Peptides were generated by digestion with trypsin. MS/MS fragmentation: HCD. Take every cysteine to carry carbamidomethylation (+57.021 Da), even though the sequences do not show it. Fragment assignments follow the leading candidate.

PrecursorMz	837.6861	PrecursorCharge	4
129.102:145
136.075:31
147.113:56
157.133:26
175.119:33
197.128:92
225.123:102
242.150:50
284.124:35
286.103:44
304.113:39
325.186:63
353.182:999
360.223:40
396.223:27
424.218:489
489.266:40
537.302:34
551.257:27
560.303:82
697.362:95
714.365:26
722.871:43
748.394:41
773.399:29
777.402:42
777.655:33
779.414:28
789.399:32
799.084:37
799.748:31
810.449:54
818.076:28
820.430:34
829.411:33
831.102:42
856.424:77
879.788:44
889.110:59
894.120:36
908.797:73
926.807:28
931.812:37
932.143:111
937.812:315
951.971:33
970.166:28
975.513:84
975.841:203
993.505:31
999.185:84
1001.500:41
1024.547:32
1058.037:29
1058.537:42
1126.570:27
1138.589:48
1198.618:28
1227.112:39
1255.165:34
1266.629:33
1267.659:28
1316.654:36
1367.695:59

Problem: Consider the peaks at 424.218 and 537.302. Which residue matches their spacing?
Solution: A residue mass of 113.084, that of leucine or isoleucine (L/I), matches the observed gap of 113.084.

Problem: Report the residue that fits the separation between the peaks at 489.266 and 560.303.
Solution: The distance between the peaks is 71.037, which fits the residue mass of alanine (A), 71.037.

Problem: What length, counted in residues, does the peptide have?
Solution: Number of residues: 30.

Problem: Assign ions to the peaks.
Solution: y1-H2O at 129.102; y1 at 147.113; a2 at 197.128; b2 at 225.123; internal LQ at 242.150; internal SSE-H2O at 286.103; internal SSE at 304.113; a3 at 325.186; b3 at 353.182; y3 at 360.223; a4 at 396.223; b4 at 424.218; y4 at 489.266; b5 at 537.302; y5 at 560.303; y6 at 697.362; y13 2+ at 748.394; y21 3+ at 799.084; y7 at 810.449; y23 3+ at 879.788; y24 3+ at 908.797; y25 3+ at 937.812; y26 3+ at 975.513; y26 3+ iso1 at 975.841; y27 3+ at 999.185; b10 at 1024.547; y10 at 1138.589; y11 at 1266.629; y12 at 1367.695

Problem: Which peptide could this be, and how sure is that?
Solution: (pyro)-QLQALSSELAQARDETKKTQNDVLHAENVK 0.99

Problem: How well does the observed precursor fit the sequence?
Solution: We calculate m/z 837.6852, so the error is +1.1 ppm.

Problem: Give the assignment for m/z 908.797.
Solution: Peak at m/z 908.797, assigned y24 3+: the last 24 residues (SELAQARDETKKTQNDVLHAENVK), charge 3+.